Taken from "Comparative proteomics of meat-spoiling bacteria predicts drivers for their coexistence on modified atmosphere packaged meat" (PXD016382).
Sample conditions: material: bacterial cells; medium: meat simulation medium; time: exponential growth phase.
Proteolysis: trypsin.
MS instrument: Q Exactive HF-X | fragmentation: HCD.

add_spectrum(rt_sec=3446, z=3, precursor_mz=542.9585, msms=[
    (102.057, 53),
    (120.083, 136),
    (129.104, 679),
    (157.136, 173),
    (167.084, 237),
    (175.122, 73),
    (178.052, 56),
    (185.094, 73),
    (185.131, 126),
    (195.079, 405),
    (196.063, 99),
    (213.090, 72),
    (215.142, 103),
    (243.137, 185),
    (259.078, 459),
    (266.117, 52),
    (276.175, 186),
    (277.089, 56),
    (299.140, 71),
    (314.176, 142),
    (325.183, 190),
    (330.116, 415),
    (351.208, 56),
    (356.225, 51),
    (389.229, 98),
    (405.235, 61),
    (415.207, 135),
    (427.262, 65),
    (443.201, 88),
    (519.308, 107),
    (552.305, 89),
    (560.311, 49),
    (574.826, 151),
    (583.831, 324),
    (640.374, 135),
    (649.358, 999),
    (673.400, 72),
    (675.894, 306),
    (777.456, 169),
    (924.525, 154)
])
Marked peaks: 649.36 = y5; 259.08 = b2-H2O; 330.12 = b3-H2O; 583.83 = y9++; 675.89 = y11++; 325.18 = y5++; 276.18 = internal-FK; 243.14 = internal-IE; 157.14 = internal-AI-CO; 777.46 = y6; 924.53 = y7; 574.83 = y9-H2O++; 314.18 = internal-AIE; 120.08 = imm F; 640.37 = y10++; 185.13 = internal-AI; 519.31 = y8++; 215.14 = internal-IE-CO; 389.23 = y6++; 552.31 = y4; 443.20 = b4-H2O; 175.12 = y1; 213.09 = b2-CH4SO; 427.26 = internal-AIEL; 405.24 = y3; 277.09 = b2; 102.06 = a1; 356.23 = internal-IEL
Plausible peptides:
  EM[Oxidation]AIELFKPFVMR [0.99]
Modified residues: oxidation on M2
Formula: C75H119N17O19S2
Error: +13.9 ppm
Share of listed intensity explained: 72%
Precursor neutral mass: 1625.854 Da